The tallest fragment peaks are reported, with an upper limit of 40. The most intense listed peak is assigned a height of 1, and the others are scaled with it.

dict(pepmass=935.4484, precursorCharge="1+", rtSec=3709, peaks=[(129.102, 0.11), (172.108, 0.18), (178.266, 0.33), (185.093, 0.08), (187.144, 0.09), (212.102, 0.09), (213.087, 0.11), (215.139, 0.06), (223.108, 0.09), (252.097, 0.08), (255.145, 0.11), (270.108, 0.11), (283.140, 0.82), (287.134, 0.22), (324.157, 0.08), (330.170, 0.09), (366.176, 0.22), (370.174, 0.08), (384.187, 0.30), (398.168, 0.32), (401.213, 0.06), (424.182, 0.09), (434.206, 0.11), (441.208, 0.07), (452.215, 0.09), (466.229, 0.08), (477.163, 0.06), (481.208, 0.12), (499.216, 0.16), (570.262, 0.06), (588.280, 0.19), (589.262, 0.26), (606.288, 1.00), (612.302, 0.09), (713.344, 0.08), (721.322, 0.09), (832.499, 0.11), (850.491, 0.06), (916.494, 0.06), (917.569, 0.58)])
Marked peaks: 223.108 [y2], 324.157 [y3], 452.215 [y4], 606.288 [y6], 721.322 [y7], 215.139 [b2], 330.170 [b3], 612.302 [b6], 713.344 [b7], 434.206 [y4-H2O], 588.280 [y6-H2O], 589.262 [y6-NH3], 466.229 [b5-H2O], 187.144 [a2], 270.108 [int(DPG)], 283.140 [int(PGQ)], 287.134 [int(GQT)], 384.187 [int(PGQT)], 398.168 [int(DPGQ)], 441.208 [int(PGQTG)]
Top hit: TIDPGQTGF [very strong, 99%]
Formula: C41H62N10O15
Precursor error: +1.6 ppm
Matched intensity: 61%
Cleavages seen: 5 of 8
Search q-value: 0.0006
Protein match: Anaphase-promoting complex subunit 1 (ANAPC1, Q9H1A4)
Species: Homo sapiens
Order taken from the database: T1-I2, P4-G5, G8-F9

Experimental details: Material from Homo sapiens was analysed. Experimental condition: clinical group: acute myeloid leukemia; extract: HLA-bound peptides (immunoprecipitation). These are peptides measured without any protease digest. Fragmentation used: HCD.